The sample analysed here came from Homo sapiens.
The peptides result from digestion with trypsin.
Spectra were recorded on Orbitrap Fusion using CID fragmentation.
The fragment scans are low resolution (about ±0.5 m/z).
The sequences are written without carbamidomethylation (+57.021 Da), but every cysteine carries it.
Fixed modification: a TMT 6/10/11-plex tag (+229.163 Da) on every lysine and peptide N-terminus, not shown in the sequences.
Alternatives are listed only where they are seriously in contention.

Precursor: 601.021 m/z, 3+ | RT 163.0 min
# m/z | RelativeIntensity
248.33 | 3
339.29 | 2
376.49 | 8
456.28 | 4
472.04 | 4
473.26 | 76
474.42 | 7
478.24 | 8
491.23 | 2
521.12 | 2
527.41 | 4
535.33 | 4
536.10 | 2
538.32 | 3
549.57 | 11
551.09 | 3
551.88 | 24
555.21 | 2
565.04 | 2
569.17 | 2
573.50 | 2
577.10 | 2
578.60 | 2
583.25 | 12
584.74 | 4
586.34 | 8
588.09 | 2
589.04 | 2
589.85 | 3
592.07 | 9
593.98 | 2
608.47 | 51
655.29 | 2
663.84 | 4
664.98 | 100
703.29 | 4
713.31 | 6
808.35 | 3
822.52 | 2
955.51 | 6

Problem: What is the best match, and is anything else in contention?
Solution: FM[Oxidation]NAVFFLLPK (prob. 0.99)

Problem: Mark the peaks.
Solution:
mz,ion
664.98,b9++
473.26,y2+
608.47,b8++
551.88,b7++
478.24,b6++
586.34,y3+
474.42,y2+ 13C
955.51,b6+
456.28,y2-NH3+
808.35,b5+

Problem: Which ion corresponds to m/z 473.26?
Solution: m/z 473.26 is labelled y2+, which refers to the last 2 residues (PK), charge 1+.

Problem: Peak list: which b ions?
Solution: b5, b6, b7, b8 and b9.